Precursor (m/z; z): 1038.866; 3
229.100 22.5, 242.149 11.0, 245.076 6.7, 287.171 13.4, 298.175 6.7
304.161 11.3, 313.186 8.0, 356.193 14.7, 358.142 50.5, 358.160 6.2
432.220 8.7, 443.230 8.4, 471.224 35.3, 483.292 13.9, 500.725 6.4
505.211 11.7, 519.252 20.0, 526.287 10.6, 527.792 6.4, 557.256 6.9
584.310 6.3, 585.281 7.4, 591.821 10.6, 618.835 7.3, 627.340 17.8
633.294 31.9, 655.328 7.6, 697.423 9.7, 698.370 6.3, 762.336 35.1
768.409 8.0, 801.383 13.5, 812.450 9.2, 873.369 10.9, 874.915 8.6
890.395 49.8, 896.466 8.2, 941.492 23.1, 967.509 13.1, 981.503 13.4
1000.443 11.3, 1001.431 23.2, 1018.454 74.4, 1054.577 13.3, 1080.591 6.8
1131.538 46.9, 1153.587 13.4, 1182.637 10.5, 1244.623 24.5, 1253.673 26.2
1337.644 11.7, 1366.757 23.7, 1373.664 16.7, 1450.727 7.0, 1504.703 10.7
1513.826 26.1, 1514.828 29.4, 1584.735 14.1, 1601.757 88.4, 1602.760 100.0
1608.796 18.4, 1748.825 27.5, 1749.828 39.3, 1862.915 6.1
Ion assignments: 304.161: y2 +ER, 432.220: y3 +Q, 519.252: y4 +S, 633.294: y5 +N, 762.336: y6 +E, 890.395: y7 +Q, 1018.454: y8 +Q, 1131.538: y9 +I, 1244.623: y10 +L, 1373.664: y11 +E, 1504.703: y12 +M, 1601.757: y13 +P, 801.383: y13²⁺, 1748.825: y14 +F, 874.915: y14²⁺, 287.171: b3 +TGK, 483.292: b5 +PV, 242.149: b5²⁺, 697.423: b7 +TL, 812.450: b8 +D, 941.492: b9 +E, 1054.577: b10 +L, 527.792: b10²⁺, 1182.637: b11 +Q, 591.821: b11²⁺, 1253.673: b12 +A, 627.340: b12²⁺, 1366.757: b13 +I, 1513.826: b14 +F, 873.369: y7-NH3, 1000.443: y8-H2O, 1001.431: y8-NH3, 500.725: y8-H2O²⁺, 1584.735: y13-NH3, 229.100: internal PM, 245.076: internal DE, 298.175: internal PVT, 313.186: internal LQA, 358.142: internal PME, 358.160: internal LDE, 471.224: internal PMEL, 505.211: internal FPME, 526.287: internal PVTLD, 584.310: internal PMELI, 655.328: internal PVTLDE, 1514.828: b14 M+1, 1602.760: y13 M+1, 1749.828: y14 M+1
Sequences that fit:
1) TGKPVTLDELQAIFPMELIQQENSQER (very strong, 99%)
Explained intensity: 87%; Bond coverage: 21 of 26; Protein's organism: Acetivibrio thermocellus; Observed mass: 3113.576 Da; Order taken from the database: T1-K3, P4-V5, T6-L7, E26-R27

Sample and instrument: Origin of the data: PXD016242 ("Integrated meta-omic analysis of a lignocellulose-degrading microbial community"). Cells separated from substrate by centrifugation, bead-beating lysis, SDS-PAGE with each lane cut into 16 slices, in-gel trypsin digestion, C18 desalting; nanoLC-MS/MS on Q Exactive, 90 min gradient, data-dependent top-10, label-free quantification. The digesting enzyme was trypsin. Instrument and fragmentation method: Q Exactive, HCD.